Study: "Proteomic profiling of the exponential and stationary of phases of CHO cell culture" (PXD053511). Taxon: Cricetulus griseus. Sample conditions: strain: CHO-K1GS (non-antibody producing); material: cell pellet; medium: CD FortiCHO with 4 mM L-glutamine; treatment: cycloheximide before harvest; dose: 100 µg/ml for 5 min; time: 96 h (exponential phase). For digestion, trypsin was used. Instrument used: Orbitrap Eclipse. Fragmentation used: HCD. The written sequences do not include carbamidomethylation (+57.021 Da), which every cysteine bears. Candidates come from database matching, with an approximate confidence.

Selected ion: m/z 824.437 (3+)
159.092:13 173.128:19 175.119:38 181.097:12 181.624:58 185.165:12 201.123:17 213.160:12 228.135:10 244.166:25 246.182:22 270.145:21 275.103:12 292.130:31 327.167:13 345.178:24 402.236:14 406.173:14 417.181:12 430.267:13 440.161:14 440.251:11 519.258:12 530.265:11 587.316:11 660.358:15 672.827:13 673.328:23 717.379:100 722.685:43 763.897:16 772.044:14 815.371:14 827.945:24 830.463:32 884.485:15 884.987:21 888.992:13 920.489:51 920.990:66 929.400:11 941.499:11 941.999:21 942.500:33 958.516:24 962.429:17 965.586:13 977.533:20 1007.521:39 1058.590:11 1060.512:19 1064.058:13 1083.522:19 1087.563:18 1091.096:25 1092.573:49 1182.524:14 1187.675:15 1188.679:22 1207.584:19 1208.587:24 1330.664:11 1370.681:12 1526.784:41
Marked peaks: y(2)+ (246.182), y(6)+ (660.358), y(7)+ (717.379), y(8)+ (830.463), y(9)+ (958.516), y(10)+ (1087.563), y(12)+ (1330.664), y(14)+ (1526.784), y(14)++ (763.897), y(15)++ (827.945), y(16)++ (884.485), y(17)++ (941.999), y(18)++ (1007.521), y(19)++ (1064.058), y(20)++ (1092.573), b(4)+ (345.178), y(9)-NH3+ (941.499), b(3)-H2O+ (270.145), b(4)-H2O+ (327.167), b(5)-H2O+ (440.251), int IGG (228.135), int GLMD (417.181), imm. W (159.092), y(16)++ isotope (884.987), y(17)++ isotope (942.500)
Candidates:
#1 SSIGLMDIKPVGWEQIGGLEDVK (high, 99%)
Modifications: none; Monoisotopic mass: 2470.2778 Da; Intensity explained: 43%; Order not shown by the fragments: S1-I3, P10-V11, G12-W13, G18-D21, V22-K23